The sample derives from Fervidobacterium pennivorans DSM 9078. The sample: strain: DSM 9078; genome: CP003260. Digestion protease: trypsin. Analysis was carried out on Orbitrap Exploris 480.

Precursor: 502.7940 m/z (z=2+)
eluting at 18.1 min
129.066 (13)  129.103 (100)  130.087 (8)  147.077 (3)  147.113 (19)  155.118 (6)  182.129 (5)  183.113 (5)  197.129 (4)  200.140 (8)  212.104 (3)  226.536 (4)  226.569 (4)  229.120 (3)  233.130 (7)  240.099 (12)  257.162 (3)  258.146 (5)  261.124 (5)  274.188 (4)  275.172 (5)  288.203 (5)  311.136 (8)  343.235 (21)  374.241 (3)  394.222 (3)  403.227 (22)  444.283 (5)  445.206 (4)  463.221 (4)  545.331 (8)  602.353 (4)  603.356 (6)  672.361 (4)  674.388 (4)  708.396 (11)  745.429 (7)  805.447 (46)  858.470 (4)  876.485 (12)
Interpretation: KAPYTTPVK (very strong, 99%)
Chemical formula: C47H77N11O13; Error: +3.2 ppm; Matched intensity: 73%; From protein: Probable glycine dehydrogenase (decarboxylating) subunit 2 (gcvPB, H9UCE6); Residues: 452-460; Observed mass: 1003.573 Da; Residues the ladder does not order: P7-V8
Fragment ions: {"147.11": "y1", "343.24": "y3", "444.28": "y4", "545.33": "y5", "708.40": "y6", "805.45": "y7", "403.23": "y7++", "876.49": "y8", "200.14": "b2", "858.47": "b8", "129.10": "y1-H2O", "130.09": "y1-NH3", "394.22": "y7-H2O++", "182.13": "b2-H2O", "183.11": "b2-NH3", "197.13": "internal PV", "233.13": "internal PY-CO", "261.12": "internal PY", "463.22": "internal PYTT"}